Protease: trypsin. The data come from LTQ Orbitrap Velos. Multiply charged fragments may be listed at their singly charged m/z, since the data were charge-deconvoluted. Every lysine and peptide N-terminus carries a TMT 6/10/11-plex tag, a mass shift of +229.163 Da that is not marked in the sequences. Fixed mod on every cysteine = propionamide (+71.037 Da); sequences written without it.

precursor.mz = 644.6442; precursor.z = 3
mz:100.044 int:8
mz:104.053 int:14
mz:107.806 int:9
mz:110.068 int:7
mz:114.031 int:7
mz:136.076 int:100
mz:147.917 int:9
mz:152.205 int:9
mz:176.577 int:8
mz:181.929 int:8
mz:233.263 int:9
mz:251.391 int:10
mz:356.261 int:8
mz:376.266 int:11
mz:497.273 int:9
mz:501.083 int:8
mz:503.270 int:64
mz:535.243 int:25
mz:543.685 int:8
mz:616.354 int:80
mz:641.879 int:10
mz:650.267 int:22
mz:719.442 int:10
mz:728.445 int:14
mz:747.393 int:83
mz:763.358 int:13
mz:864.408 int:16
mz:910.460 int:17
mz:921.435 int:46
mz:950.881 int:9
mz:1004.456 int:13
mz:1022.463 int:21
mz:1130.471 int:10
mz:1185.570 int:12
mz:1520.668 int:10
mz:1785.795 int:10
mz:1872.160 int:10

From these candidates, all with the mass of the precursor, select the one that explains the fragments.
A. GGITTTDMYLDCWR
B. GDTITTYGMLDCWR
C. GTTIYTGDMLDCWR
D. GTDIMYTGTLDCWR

Best fit: D
Count of matched b and y ions: 3 for A, 5 for B, 3 for C and 10 for D.

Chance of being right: 99%
Peaks accounted for:
104.05: M immonium
136.08: Y immonium
503.27: b3
535.24: y3
616.35: b4
650.27: y4
747.39: b5
763.36: y5
864.41: y6
910.46: b6
921.44: y7
1004.46: y8-18
1022.46: y8